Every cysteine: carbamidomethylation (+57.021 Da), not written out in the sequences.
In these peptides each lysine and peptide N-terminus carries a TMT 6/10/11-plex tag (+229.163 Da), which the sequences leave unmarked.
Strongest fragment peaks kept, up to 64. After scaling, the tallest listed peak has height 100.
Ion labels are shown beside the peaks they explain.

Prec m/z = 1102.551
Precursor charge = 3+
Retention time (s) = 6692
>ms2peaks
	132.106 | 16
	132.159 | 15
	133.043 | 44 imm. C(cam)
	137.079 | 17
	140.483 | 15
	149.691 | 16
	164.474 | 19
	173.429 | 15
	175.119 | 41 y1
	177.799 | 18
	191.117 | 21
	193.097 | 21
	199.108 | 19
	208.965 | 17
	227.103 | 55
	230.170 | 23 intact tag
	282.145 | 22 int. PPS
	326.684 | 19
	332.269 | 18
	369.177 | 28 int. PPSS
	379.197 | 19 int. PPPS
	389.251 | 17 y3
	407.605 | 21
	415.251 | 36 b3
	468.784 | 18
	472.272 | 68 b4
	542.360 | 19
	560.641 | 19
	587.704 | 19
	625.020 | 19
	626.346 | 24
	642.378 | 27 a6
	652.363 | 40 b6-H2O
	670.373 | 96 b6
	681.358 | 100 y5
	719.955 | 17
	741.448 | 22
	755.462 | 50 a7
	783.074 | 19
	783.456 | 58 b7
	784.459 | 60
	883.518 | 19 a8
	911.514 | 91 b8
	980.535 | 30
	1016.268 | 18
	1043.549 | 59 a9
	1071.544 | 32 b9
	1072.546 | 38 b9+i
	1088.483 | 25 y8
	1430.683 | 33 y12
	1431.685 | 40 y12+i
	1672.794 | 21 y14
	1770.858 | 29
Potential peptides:
1. AGGGPTLQCPPPSSPEIAASLEYDYETIR | 0.90
Modified residues: only the fixed ones; Calculated monoisotopic mass: 3304.6125 Da; Bond coverage: 12 of 28; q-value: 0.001; Species: Mus musculus; Precursor neutral mass: 3304.631 Da; Residues whose order the peaks leave open: A1-G3, P5-T6, P10-P15, E16-I17, A18-L21, E22-D24, Y25-E26, T27-I28

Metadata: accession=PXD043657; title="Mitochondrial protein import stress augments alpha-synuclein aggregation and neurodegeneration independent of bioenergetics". The sample was prepared from Mus musculus. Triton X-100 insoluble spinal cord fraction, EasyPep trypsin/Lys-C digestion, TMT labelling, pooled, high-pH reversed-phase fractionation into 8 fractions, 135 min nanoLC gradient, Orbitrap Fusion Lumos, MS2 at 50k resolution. Experimental condition: material: spinal cord, Triton X-100 insoluble fraction; extract: 0.5% Triton X-100 insoluble fraction. The proteins were cleaved with trypsin. Measurements were performed with Orbitrap Fusion Lumos as the instrument.